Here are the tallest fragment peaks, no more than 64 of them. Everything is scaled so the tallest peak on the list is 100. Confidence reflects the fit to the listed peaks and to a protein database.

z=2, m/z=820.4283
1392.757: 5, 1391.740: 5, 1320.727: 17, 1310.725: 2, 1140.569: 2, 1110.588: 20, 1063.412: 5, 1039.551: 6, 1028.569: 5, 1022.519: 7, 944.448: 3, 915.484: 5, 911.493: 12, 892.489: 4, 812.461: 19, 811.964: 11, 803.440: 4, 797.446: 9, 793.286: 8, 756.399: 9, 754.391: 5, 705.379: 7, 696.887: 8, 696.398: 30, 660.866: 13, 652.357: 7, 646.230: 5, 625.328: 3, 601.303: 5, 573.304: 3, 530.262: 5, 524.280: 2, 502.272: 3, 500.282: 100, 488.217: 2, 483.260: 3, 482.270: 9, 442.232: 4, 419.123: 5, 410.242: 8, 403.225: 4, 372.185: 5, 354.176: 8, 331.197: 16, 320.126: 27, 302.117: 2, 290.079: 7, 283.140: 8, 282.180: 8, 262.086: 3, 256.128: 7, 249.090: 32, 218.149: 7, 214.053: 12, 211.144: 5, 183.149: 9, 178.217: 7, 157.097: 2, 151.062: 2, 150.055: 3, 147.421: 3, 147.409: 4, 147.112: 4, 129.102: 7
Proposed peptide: TM(+15.99)APIAQNTPVPGQAK
Confidence in the match: very strong, 99%
Not ruled out: none found
Modifications: oxidation on M2
Theoretical neutral mass: 1638.8399 Da
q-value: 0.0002
Matched peaks: y1 (147.11) | y2 (218.15) | y4 (403.23) | y5 (500.28) | y7 (696.40) | y8 (797.45) | y9 (911.49) | y10 (1039.55) | y11 (1110.59) | y13 (1320.73) | y13^2+ (660.87) | b2 (249.09) | b3 (320.13) | b5 (530.26) | b6 (601.30) | b9 (944.45) | b11 (1140.57) | y1-H2O (129.10) | y5-NH3 (483.26) | y10-NH3 (1022.52) | y13-NH3^2+ (652.36) | b3-CH4SO (256.13) | b3-H2O (302.12) | a5 (502.27) | a6 (573.30) | int. PI-CO (183.15) | int. PI (211.14) | int. API (282.18) | int. PGQ (283.14) | int. PGQA (354.18) | int. PIAQ (410.24) | int. PIAQN (524.28) | int. PIAQNT (625.33)

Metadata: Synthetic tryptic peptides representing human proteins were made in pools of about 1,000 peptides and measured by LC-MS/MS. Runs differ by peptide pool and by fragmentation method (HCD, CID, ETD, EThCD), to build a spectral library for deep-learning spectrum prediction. Experimental condition: run type: standard; material: synthetic tryptic peptide pool. Fragmentation was carried out by HCD, with Orbitrap Fusion ETD as the instrument. The sample consists of synthetic peptides.